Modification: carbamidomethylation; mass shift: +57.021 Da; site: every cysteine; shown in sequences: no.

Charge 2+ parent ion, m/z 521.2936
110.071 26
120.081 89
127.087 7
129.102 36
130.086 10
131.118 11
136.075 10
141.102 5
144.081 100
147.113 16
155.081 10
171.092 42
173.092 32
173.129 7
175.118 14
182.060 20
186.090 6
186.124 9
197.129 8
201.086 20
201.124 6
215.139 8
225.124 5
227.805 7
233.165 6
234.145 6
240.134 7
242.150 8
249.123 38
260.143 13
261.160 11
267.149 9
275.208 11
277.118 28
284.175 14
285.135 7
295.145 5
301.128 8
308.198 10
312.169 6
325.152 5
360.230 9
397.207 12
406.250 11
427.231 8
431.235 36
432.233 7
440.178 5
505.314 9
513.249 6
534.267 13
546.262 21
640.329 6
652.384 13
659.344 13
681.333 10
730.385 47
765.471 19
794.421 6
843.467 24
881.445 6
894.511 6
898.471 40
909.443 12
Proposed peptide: FELFVMKK, probability 99%
Elemental formula: C51H80N10O11S | Precursor error: -0.2 ppm | Backbone bonds with an ion: 7 of 7 | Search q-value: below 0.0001 | Protein: Lysine--tRNA ligase (Kars1, Q99MN1) | Location: 484-491 | Taxon: Mus musculus | Observed mass: 1040.573 Da | Stretches of unproven order: none
Annotated peaks:
120.081	imm. F
249.123	a2
129.102	y1-H2O
277.118	b2
765.471	y6
147.113	y1
652.384	y5
406.250	y3
275.208	y2
130.086	y1-NH3
505.314	y4
360.230	int. LFV
894.511	y7
Probably co-isolated: AELQNVDLFHYSK (3+), giving b2 201.086, y2 234.145, y3 397.207, y4 534.267, y5 681.333, y6 794.421, y7 909.443

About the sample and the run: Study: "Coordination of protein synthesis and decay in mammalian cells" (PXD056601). This one is from Mus musculus. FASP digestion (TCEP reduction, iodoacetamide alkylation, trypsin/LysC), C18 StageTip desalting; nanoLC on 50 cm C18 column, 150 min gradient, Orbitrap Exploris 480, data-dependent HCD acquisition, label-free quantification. Peptides were produced with trypsin as the protease. Spectra were recorded on Orbitrap Exploris 480 using HCD fragmentation.